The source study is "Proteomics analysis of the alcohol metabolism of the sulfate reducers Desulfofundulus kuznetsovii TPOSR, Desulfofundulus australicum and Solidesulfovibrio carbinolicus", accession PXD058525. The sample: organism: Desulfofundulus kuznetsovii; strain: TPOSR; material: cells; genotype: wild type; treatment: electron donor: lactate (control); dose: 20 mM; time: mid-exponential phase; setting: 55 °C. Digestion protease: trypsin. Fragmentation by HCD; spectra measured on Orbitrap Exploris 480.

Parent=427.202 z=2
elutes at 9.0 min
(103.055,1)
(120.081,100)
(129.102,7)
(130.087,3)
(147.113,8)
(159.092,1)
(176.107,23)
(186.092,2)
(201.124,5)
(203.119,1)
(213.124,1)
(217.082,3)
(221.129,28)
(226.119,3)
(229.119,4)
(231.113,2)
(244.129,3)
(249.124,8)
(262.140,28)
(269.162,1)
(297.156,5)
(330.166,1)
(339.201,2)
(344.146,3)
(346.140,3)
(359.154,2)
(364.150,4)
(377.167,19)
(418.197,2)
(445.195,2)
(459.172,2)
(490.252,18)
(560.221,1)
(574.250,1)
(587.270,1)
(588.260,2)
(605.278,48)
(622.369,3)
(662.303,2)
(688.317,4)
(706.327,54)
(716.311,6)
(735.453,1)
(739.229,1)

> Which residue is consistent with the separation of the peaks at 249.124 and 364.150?
The gap comes to 115.026. The residue that fits is aspartate (D), residue mass 115.027.

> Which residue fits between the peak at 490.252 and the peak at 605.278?
Gap 115.026: aspartate (D), residue mass 115.027.

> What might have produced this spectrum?
  FTDIDDK 99%

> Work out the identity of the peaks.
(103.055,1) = ?
(120.081,100) = immonium F
(129.102,7) = y1-18
(130.087,3) = y1-17
(147.113,8) = y1
(159.092,1) = ?
(176.107,23) = ?
(186.092,2) = ?
(201.124,5) = DI-28 internal
(203.119,1) = ?
(213.124,1) = ?
(217.082,3) = TD internal
(221.129,28) = a2
(226.119,3) = ?
(229.119,4) = DI internal
(231.113,2) = b2-18
(244.129,3) = y2-18
(249.124,8) = b2
(262.140,28) = y2
(269.162,1) = ?
(297.156,5) = ?
(330.166,1) = TDI internal
(339.201,2) = ?
(344.146,3) = DID internal
(346.140,3) = b3-18
(359.154,2) = y3-18
(364.150,4) = b3
(377.167,19) = y3
(418.197,2) = parent-18^2
(445.195,2) = TDID internal
(459.172,2) = DIDD internal
(490.252,18) = y4
(560.221,1) = ?
(574.250,1) = b5-18
(587.270,1) = y5-18
(588.260,2) = ?
(605.278,48) = y5
(622.369,3) = ?
(662.303,2) = ?
(688.317,4) = y6-18
(706.327,54) = y6
(716.311,6) = ?
(735.453,1) = ?
(739.229,1) = ?

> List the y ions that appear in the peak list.
y1, y2, y3, y4, y5 and y6.

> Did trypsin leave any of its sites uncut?
Zero.

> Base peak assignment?
At m/z 120.081 the ion is immonium F, which denotes the immonium ion of phenylalanine.

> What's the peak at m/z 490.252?
You are looking at y4 at m/z 490.252, which corresponds to the last 4 residues (IDDK), charge 1+.